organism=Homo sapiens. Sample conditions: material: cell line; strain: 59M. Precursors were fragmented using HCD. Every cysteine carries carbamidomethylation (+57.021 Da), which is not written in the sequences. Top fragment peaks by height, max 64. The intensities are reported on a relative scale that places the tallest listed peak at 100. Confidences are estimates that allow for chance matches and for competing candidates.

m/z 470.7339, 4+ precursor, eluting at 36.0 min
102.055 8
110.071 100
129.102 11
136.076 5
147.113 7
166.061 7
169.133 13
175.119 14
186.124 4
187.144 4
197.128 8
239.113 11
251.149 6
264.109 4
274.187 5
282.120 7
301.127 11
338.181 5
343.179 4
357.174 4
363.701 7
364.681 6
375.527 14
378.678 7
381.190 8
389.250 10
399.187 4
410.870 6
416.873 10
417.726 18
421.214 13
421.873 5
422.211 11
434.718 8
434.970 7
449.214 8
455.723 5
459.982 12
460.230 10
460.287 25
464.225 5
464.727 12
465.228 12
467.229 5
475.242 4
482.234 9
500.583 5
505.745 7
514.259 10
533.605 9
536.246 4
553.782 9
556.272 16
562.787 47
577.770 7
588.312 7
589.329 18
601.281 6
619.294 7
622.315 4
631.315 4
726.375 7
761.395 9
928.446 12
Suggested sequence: [Carbamyl]-THVTHHPVSDHEATLR [99%]
PTMs: carbamylation on the N-terminus | Chemical formula: C79H122N28O26 | Explained intensity: 72% | Bonds covered: 14 of 15 | Precursor neutral mass: 1878.906 Da | Residues whose order the peaks leave open: T14-L15
Assigned peaks: 175.119 y1, 389.250 y3, 460.287 y4, 589.329 y5, 363.701 y6²⁺, 421.214 y7²⁺, 928.446 y8, 464.727 y8²⁺, 514.259 y9²⁺, 343.179 y9³⁺, 562.787 y10²⁺, 375.527 y10³⁺, 631.315 y11²⁺, 500.583 y13³⁺, 533.605 y14³⁺, 434.718 y15⁴⁺, 282.120 b2, 381.190 b3, 482.234 b4, 619.294 b5, 378.678 b6²⁺, 577.770 b10²⁺, 186.124 y3-H2O²⁺, 455.723 y8-H2O²⁺, 505.745 y9-NH3²⁺, 553.782 y10-H2O²⁺, 622.315 y11-H2O²⁺, 264.109 b2-H2O, 464.225 b4-H2O, 601.281 b5-H2O, 169.133 int. PV-CO, 197.128 int. PV, 239.113 int. TH, 338.181 int. HVT, 399.187 int. PVSD, 475.242 int. HVTH, 536.246 int. PVSDH, 102.055 immonium E, 110.071 immonium H, 434.970 y15⁴⁺ iso1, 465.228 y8²⁺ iso1